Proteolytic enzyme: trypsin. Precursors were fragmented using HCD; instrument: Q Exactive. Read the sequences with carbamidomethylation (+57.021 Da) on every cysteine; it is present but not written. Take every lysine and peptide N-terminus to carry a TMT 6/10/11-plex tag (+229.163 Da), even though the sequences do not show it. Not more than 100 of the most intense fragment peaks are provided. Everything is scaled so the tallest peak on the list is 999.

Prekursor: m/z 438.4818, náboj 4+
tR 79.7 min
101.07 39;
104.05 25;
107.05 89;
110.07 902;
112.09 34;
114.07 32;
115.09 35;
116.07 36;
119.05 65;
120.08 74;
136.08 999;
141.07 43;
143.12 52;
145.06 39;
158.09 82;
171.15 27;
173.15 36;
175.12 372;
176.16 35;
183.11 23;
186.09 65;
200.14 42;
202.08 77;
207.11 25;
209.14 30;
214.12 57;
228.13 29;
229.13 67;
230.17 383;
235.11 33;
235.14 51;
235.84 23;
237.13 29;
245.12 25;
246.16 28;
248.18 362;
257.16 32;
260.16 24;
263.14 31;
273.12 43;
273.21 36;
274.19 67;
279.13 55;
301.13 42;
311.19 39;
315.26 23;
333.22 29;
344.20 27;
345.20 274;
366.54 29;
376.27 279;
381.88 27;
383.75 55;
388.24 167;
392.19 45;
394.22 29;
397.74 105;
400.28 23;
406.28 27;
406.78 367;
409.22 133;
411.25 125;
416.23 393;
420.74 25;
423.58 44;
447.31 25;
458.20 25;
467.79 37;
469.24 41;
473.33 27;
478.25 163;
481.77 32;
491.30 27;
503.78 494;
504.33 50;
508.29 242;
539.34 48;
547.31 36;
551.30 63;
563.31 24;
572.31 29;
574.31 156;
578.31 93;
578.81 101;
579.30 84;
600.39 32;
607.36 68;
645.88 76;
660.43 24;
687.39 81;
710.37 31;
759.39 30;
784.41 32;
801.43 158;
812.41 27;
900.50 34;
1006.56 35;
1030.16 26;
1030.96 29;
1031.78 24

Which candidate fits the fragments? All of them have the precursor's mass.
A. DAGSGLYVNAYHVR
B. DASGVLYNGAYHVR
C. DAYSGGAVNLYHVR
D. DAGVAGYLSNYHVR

Candidate C, DAYSGGAVNLYHVR. Per candidate, the matched b and y ions number 7 for A, 6 for B, 11 for C and 7 for D.

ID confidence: 99%
Assigned peaks:
175.12: y1
274.19: y2
411.25: y3
574.31: y4
687.39: y5
344.20: y5++
801.43: y6
900.50: y7
345.20: b1
416.23: b2
579.30: b3
158.09: y1-NH3
257.16: y2-NH3
394.22: y3-NH3
784.41: y6-NH3
388.24: a2
551.30: a3
145.06: internal SG
186.09: internal GGA
200.14: internal NL-CO
202.08: internal SGG
207.11: internal AY-CO
209.14: internal HV-CO
214.12: internal VN
228.13: internal NL
235.11: internal AY
237.13: internal HV
273.12: internal SGGA
301.13: internal YH
110.07: imm H
112.09: imm R-NH3
136.08: imm Y
230.17: intact tag